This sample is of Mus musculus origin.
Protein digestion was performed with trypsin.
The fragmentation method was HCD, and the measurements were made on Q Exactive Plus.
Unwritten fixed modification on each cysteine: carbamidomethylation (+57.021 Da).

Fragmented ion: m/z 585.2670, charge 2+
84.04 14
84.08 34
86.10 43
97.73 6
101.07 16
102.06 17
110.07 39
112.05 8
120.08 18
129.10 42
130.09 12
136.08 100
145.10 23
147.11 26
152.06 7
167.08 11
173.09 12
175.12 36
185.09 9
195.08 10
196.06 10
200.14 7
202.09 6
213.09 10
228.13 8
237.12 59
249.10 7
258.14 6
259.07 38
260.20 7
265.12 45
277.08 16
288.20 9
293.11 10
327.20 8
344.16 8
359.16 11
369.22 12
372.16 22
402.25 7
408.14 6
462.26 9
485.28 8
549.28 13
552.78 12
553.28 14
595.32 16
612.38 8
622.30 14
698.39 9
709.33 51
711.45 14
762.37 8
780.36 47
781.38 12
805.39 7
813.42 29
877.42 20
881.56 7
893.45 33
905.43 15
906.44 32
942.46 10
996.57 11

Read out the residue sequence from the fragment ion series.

Precursor neutral mass is 1168.519 Da (m/z 585.2670, charge state 2+).

y-ion series, C-terminus onward, starting at 19.018 (water plus a proton):
y1 175.12: +156.10 = R
y2 288.20: +113.08 = L/I
y4 462.26: +174.06 = tentatively S + S
y5 622.30: +160.04 = C(+57.02)
y6 709.33: +87.03 = S
y7 780.36: +71.03 = A
y8 893.45: +113.09 = L/I
Difference between MH+ and the last y ion: 276.08 = a mass that would fit E + M(+15.99)

What the steps support is (276.08 Da)LASC(174.06 Da)LR; they leave the rest open. L is written for L/I.

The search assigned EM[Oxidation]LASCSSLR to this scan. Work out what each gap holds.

EM[Oxidation] accounts for the 276.08 gap (calc. 276.078).
SS accounts for the 174.06 gap (calc. 174.064).
Its calculated mass is 1168.522 Da, and the precursor gives 1168.519.

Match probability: 99%
Annotated peaks:
y1+ +R	175.12
y2+ +L	288.20
y4+ +SS	462.26
y5+ +C	622.30
y6+ +S	709.33
y7+ +A	780.36
y8+ +L	893.45
b2+ +EM[Oxidation]	277.08
b2-CH4SO+	213.09
b2-H2O+	259.07
b3-H2O+	372.16
a1+	102.06
Imm-E-H2O	84.04
Imm-L/I	86.10
Probable co-eluting peptide: TADGIVSHLKK (2+), giving y1+ 147.11, b2+ 173.09, y5+ 612.38, y6+ 711.45, b8+ 781.38, y8+ 881.56, y9+ 996.57